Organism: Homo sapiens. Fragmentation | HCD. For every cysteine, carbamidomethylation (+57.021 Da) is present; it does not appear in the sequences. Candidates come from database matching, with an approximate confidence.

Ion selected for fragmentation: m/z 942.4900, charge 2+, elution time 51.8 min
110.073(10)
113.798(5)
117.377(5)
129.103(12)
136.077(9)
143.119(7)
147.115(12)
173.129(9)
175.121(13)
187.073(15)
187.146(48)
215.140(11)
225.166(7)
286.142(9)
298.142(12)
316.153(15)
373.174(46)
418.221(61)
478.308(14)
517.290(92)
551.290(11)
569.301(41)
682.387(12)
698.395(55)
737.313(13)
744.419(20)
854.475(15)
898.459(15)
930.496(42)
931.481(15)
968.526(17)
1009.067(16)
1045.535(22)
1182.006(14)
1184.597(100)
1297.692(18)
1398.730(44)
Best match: DSLGLTITDNGVGYAFIK, 0.90
Modifications: none
Backbone bonds with an ion: 10 of 17
Species: Homo sapiens
Observed mass: 1882.965 Da
Order not fixed by the main ion series: D1-L3, T8-D9, G11-V12, G13-Y14, A15-I17
Labelled peaks: 147.115 [y1] | 478.308 [y4] | 698.395 [y6] | 854.475 [y8] | 968.526 [y9] | 1184.597 [y11] | 1297.692 [y12] | 1398.730 [y13] | 316.153 [b3] | 373.174 [b4] | 129.103 [y1-H2O] | 298.142 [b3-H2O] | 569.301 [b6-H2O] | 682.387 [b7-H2O] | 898.459 [b9-H2O] | 187.146 [int. LT-CO] | 215.140 [int. LT] | 136.077 [Y immonium]